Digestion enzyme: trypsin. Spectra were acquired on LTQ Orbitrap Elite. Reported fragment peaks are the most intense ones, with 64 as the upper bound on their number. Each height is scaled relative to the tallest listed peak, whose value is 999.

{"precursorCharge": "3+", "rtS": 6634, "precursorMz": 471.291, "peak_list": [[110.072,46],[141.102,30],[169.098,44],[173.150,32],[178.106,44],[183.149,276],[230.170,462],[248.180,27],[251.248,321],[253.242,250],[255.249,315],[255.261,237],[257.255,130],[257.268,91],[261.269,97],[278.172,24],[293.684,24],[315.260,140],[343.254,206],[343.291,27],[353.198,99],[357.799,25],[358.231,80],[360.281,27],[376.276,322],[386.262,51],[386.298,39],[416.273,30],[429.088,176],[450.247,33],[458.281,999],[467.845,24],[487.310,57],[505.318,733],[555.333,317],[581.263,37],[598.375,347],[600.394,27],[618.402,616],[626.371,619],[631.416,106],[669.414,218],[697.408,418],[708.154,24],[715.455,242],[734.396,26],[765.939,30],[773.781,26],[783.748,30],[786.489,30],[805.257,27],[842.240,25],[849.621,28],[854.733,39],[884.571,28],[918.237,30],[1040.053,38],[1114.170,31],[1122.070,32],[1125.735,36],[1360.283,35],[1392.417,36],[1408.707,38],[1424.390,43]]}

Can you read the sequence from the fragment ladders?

The precursor ion at m/z 471.291 carries charge 3+, so its neutral mass is 1410.851 Da.

y series, read from the C-terminus, starting from water plus a proton (19.018):
y1 376.276: +357.258 = K(+229.16)
y2 505.318: +129.042 = E
y3 618.402: +113.084 = L/I
y4 715.455: +97.053 = P
y5 786.489: +71.034 = A
Final y -> MH+: 625.37 = a gap that this step does not resolve

The b series goes from the N-terminus, and its starting value is a proton (1.007):
b1 343.254: +342.247 = L/I with the terminal +229.16
b2 458.281: +115.027 = D
b3 555.333: +97.052 = P
b4 626.371: +71.038 = A
b5 697.408: +71.037 = A

Matched peptide: [TMT6plex]-IDPAAPLEK[TMT6plex]. Calculated mass: 1410.849 Da. The masses do not tell L from I, so that choice is not read from the ladders.

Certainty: confident
Peaks accounted for: 376.276 [y1], 505.318 [y2], 618.402 [y3], 715.455 [y4], 358.231 [y4++], 786.489 [y5], 343.254 [b1], 458.281 [b2], 555.333 [b3], 626.371 [b4], 697.408 [b5], 487.310 [y2-H2O], 600.394 [y3-H2O], 315.260 [a1], 598.375 [a4], 669.414 [a5], 141.102 [internal PA-CO], 169.098 [internal PA], 230.170 [tag ion]